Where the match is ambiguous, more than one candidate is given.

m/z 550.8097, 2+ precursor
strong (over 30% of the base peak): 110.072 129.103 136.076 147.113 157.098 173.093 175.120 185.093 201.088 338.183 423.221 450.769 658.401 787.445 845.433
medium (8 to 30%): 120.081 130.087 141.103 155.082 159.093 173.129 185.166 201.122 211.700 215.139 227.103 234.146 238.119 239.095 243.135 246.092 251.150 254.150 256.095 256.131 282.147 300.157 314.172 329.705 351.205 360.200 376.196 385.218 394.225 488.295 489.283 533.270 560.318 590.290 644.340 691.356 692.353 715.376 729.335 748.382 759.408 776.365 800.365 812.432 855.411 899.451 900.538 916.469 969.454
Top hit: AEIEGLKGQR 99%
PTMs: none
Chemical formula: C46H81N15O16
Monoisotopic mass: 1099.5986 Da
Precursor mass error: +5.7 ppm
Intensity explained: 28%
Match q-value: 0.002
Measured neutral mass: 1099.605 Da
Specificity: one end was not made by the enzyme
Matched peaks:
173.093 → a2
175.120 → y1
201.088 → b2
282.147 → IEG-H2O internal
300.157 → IEG internal
314.172 → b3
329.705 → y6 2+
360.200 → y3
385.218 → y7-H2O 2+
394.225 → y7 2+
450.769 → y8 2+
488.295 → y4
658.401 → y6
787.445 → y7
900.538 → y8

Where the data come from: The analysed material came from Homo sapiens. enzyme=trypsin. Fragmentation by HCD; spectra measured on Orbitrap Fusion Lumos.